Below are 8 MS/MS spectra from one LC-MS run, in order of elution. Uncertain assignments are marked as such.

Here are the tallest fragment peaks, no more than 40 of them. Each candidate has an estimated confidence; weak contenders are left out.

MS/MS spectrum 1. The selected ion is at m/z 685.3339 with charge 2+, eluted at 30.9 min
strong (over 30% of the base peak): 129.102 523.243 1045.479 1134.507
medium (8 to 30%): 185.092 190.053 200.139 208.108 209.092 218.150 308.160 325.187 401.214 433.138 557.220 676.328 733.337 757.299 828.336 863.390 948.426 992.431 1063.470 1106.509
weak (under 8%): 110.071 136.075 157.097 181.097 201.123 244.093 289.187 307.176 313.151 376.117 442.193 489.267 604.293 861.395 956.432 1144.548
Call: QPVPSQEDEAAKA
Posterior probability: 99%
Mods: none
Molecular formula: C57H92N16O23
Error: +0.8 ppm
Explained intensity: 65%
Measured neutral mass: 1368.653 Da
Residues the ladder does not order: Q1-P2, E9-A10, K12-A13
Fragment ions: internal-PS-CO (157.097), internal-PS (185.092), y2-H2O (200.139), y2-NH3 (201.123), b2-H2O (208.108), b2-NH3 (209.092), y2 (218.150), y3 (289.187), b3-H2O (307.176), b3-NH3 (308.160), internal-PSQ (313.151), b3 (325.187), internal-PSQE (442.193), y5 (489.267), y10 2+ (523.243), internal-PSQED (557.220), y6 (604.293), parent-H2O 2+ (676.328), y7 (733.337), y8 (861.395), b8-H2O (863.390), y9 (948.426), b9-H2O (992.431), y10 (1045.479), b10-H2O (1063.470), b11-H2O (1134.507), y11 (1144.548)

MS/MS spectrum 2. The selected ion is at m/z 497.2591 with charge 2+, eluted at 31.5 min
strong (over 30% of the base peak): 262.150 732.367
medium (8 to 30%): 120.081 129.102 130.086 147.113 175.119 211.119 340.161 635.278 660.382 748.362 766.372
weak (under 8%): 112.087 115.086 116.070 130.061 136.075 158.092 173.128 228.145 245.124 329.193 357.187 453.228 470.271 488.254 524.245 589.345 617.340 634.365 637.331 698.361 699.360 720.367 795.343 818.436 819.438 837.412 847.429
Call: AREIFDSR
Posterior probability: 99%
Mods: none
Molecular formula: C42H68N14O14
Error: -0.3 ppm
Explained intensity: 73%
Measured neutral mass: 992.504 Da
Residues the ladder does not order: A1-R2
Fragment ions: imm. R-NH3 (112.087), imm. F (120.081), y1-NH3 (158.092), y1 (175.119), b2-NH3 (211.119), b2 (228.145), y2-NH3 (245.124), y2 (262.150), a3 (329.193), b3-NH3 (340.161), b3 (357.187), y7-NH3 2+ (453.228), b4 (470.271), parent-H2O 2+ (488.254), y4 (524.245), a5 (589.345), b5 (617.340), y5 (637.331), b6 (732.367), y6-H2O (748.362), y6 (766.372)

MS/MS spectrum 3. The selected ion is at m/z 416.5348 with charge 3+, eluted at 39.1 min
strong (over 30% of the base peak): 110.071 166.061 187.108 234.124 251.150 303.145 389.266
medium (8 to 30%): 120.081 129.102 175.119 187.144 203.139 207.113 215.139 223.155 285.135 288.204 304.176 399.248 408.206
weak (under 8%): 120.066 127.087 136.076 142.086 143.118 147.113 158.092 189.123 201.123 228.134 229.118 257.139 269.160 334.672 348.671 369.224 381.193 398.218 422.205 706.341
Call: DVFHNHGIHAT
Posterior probability: 30%
Runners-up: anything else 70%
Measured neutral mass: 1246.583 Da
Fragment ions: imm. H (110.071), y1 (120.066), imm. F (120.081), a2 (187.108)

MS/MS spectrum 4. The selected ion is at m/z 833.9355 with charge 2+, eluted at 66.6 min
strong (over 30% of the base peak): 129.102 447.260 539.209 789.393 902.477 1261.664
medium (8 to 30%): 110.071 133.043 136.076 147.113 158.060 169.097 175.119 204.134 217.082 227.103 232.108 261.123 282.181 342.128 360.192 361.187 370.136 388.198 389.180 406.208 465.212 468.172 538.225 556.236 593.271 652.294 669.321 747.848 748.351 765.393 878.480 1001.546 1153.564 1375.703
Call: KYNPYVLPVQC(+57.02)TGK
Posterior probability: 99%
Mods: carbamidomethylation on C11
Molecular formula: C76H119N19O21S
Error: +0.9 ppm
Explained intensity: 57%
Measured neutral mass: 1665.856 Da
Residues the ladder does not order: K1-Y2, P4-Y5, P8-V9, C11-T12
Fragment ions: y1-H2O (129.102), imm. C(cam) (133.043), imm. Y (136.076), y1 (147.113), y2 (204.134), internal-PY (261.123), internal-PYV (360.192), b3-H2O (388.198), b3-NH3 (389.180), b3 (406.208), y4 (465.212), y5 (593.271), b6 (765.393), y7 (789.393), b7 (878.480), y8 (902.477), y9 (1001.546), y11 (1261.664), y12 (1375.703)

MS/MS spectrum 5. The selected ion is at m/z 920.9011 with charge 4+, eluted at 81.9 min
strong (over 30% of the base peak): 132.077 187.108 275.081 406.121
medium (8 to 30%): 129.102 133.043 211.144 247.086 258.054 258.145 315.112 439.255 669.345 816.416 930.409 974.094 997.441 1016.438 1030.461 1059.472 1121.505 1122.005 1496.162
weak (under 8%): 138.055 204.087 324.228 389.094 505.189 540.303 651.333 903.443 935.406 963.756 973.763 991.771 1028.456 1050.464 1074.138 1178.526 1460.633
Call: NC(+57.02)MVTTLC(+57.02)C(+57.02)GKNPLGDDEASTTVSKTETSQVAPA and a calcium ion in place of two protons (+37.947 Da), position not fixed by the fragments
Posterior probability: 40%
Runners-up: anything else 60%
Measured neutral mass: 3679.575 Da
Fragment ions: imm. C(cam) (133.043), y2 (187.108), internal-PL (211.144), a2 (247.086), b2-NH3 (258.054), y3 (258.145), b2 (275.081), b3-NH3 (389.094), b3 (406.121), b4 (505.189), y18 2+ (930.409), y20 2+ (1016.438), y30 3+ (1059.472), y22 2+ (1121.505), y22 2+ isotope (1122.005), y23 2+ (1178.526)

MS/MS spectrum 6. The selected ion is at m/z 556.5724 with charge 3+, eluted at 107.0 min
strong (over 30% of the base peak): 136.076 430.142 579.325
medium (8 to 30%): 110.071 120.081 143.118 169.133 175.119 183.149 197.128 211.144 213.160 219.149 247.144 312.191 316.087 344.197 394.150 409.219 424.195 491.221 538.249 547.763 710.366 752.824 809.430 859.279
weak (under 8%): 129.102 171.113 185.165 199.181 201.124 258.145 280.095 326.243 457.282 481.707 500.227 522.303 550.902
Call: YGQEDIDVMGLSFR plus a calcium ion in place of two protons (+37.947 Da), site not determined
Posterior probability: 90%
Measured neutral mass: 1666.695 Da
Fragment ions: imm. F (120.081), imm. Y (136.076), internal-GL-CO (143.118), internal-GL (171.113), y1 (175.119), internal-LS (201.124), internal-GLS (258.145), y3 (409.219), y8 2+ (481.707), y4 (522.303), y9 2+ (538.249), parent-NH3 3+ (550.902), y5 (579.325), y6 (710.366), y13 2+ (752.824), y7 (809.430), b7 (859.279)

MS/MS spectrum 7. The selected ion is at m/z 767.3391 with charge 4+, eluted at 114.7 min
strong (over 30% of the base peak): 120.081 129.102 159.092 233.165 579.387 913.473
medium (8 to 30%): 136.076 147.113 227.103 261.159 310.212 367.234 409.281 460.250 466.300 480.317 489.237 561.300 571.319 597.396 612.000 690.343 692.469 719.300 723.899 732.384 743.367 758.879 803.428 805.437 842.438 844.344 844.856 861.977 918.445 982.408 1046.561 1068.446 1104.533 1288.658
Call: FLDDNNIVTSSGDTTC(+57.02)ALWDIETGQQK plus a calcium ion in place of two protons (+37.947 Da), site not determined
Posterior probability: 40%
Runners-up: anything else 60%
Measured neutral mass: 3065.327 Da
Fragment ions: imm. F (120.081), y1-H2O (129.102), y1 (147.113), imm. W (159.092), a2 (233.165), b2 (261.159), y4 (460.250), y5 (561.300), y6 (690.343), b6 (719.300), y7 (803.428), y8 (918.445), y19 2+ (1068.446), y9 (1104.533), y11 (1288.658)

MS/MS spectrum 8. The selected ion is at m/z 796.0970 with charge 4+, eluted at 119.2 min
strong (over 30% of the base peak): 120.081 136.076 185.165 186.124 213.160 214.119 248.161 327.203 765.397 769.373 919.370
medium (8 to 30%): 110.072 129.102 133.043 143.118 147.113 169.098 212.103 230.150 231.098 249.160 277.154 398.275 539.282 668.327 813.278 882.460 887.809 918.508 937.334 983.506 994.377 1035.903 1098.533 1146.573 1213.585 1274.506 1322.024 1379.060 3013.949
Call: IVNVPNTEEDEHFC(+57.02)DFVDTLTEYQTK, carrying a calcium ion in place of two protons (+37.947 Da) at an undetermined site
Posterior probability: 40%
Runners-up: anything else 60%
Measured neutral mass: 3180.359 Da
Fragment ions: imm. H (110.072), imm. F (120.081), y1-H2O (129.102), imm. C(cam) (133.043), imm. Y (136.076), y1 (147.113), a2 (185.165), internal-VN-CO (186.124), internal-PN (212.103), b2 (213.160), internal-VN (214.119), y2-H2O (230.150), internal-TE (231.098), y2 (248.161), b3 (327.203), y4 (539.282), y5 (668.327), y6 (769.373), y7 (882.460), y8 (983.506), y9 (1098.533)

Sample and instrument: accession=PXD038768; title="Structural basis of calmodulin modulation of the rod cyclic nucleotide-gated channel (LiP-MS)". In terms of species, the sample is from Bos taurus. Protease: trypsin. Instrument = Orbitrap Exploris 480; fragmentation = HCD.